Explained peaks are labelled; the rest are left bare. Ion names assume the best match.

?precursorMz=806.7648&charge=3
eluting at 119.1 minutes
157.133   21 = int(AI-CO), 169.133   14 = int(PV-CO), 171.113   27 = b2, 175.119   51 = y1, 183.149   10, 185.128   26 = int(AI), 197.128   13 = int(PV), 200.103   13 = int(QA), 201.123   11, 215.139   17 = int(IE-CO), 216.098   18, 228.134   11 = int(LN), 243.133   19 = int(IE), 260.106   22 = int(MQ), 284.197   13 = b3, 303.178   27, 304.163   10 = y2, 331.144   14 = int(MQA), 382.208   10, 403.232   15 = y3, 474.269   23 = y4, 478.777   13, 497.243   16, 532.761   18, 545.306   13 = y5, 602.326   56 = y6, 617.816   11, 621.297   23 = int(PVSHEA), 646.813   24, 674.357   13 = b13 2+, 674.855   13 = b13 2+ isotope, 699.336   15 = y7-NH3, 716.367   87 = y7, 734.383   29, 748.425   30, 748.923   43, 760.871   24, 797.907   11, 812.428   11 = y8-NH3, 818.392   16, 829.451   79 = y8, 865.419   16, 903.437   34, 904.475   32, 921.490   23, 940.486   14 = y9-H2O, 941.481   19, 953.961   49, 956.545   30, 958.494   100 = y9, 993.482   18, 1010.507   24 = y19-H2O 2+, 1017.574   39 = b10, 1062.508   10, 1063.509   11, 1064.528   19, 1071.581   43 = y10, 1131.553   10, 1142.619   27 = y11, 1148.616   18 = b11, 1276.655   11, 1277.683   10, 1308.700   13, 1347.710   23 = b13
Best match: GLLPVSHEAIMQAIELNGAAVER 99%
Mods: none; Formula: C105H176N30O33S; Theoretical neutral mass: 2417.2737 Da; Bond coverage: 15 of 22; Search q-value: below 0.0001; Organism: Ruegeria pomeroyi; Precursor neutral mass: 2417.273 Da

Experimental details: Species in the dataset: Alteromonas macleodii and Ruegeria pomeroyi DSS-3. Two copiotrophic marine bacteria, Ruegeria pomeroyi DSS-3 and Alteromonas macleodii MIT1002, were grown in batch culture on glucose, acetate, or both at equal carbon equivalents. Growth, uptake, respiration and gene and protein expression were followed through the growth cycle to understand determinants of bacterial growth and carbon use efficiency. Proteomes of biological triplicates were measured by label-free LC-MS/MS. The protease used was trypsin. Acquisition was done on Orbitrap Fusion.